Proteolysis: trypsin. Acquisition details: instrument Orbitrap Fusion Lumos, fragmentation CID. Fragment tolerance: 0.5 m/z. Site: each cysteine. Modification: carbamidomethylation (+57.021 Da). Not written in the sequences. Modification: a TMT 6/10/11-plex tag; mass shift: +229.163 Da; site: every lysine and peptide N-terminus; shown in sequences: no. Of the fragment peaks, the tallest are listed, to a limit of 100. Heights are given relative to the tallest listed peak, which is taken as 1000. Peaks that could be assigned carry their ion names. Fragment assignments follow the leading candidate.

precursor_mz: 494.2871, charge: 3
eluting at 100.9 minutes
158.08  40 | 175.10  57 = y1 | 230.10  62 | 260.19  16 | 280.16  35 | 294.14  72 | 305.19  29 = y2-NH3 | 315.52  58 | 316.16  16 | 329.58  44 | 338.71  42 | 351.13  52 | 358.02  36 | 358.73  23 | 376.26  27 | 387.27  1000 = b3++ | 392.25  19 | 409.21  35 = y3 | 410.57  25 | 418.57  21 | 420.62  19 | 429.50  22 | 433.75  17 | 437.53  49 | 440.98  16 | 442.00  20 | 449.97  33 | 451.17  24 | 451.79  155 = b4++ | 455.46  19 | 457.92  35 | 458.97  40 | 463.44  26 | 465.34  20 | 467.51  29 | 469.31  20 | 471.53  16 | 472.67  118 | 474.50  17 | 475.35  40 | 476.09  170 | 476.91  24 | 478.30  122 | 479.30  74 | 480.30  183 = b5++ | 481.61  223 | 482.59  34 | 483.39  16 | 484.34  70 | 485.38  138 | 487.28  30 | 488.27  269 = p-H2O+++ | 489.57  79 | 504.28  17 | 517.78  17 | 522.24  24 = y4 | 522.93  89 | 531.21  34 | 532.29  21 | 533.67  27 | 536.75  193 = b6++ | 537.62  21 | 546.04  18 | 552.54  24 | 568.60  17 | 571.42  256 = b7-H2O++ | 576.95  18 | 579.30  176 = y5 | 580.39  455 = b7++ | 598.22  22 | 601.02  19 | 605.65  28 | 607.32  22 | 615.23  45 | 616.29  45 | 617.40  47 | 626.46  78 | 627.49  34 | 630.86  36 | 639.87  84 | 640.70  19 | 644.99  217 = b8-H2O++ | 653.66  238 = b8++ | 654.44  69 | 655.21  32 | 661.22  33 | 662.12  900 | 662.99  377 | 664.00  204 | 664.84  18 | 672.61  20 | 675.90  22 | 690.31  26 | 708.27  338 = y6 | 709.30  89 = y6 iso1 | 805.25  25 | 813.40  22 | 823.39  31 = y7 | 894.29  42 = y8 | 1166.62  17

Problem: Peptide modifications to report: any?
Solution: Nope.

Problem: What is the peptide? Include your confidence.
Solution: KADEGISFR
ID confidence: 99%

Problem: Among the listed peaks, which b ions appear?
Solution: b3, b4, b5, b6, b7 and b8.

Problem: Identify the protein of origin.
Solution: Peroxiredoxin-1 (Prdx1, Q63716), residues 120 to 128; it is shared, with other genes numbering 1.